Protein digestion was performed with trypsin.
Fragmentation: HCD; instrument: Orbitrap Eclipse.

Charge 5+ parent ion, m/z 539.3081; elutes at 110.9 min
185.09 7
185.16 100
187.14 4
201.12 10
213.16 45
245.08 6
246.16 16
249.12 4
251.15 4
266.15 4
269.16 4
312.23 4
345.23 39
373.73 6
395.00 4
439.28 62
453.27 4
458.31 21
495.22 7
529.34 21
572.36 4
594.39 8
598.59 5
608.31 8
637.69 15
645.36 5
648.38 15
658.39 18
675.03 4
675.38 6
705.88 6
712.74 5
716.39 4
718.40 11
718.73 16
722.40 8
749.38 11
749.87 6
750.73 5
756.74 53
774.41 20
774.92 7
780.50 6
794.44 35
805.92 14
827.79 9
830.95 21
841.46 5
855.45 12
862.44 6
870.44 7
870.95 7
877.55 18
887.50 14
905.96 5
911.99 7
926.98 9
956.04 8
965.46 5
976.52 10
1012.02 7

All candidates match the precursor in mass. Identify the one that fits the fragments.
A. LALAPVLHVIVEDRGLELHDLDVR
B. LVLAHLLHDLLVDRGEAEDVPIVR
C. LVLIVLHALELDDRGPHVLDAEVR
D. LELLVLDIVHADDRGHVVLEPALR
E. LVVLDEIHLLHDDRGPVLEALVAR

Option: E; peptide: LVVLDEIHLLHDDRGPVLEALVAR. Count of matched b and y ions: 0 for A, 1 for B, 1 for C, 1 for D and 19 for E.

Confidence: 99%
Annotation:
246.16 → y2 +AR
345.23 → y3 +V
458.31 → y4 +L
529.34 → y5 +A
658.39 → y6 +E
648.38 → y12²⁺
705.88 → y13²⁺ +D
774.41 → y14²⁺ +H
830.95 → y15²⁺ +L
887.50 → y16²⁺ +L
956.04 → y17²⁺ +H
637.69 → y17³⁺
675.38 → y18³⁺ +I
718.40 → y19³⁺ +E
756.74 → y20³⁺ +D
794.44 → y21³⁺ +L
213.16 → b2 +LV
312.23 → b3 +V
911.99 → b16²⁺
185.16 → a2
245.08 → int(DE)
251.15 → int(IH)
495.22 → int(DEIH)
718.73 → y19³⁺ 13C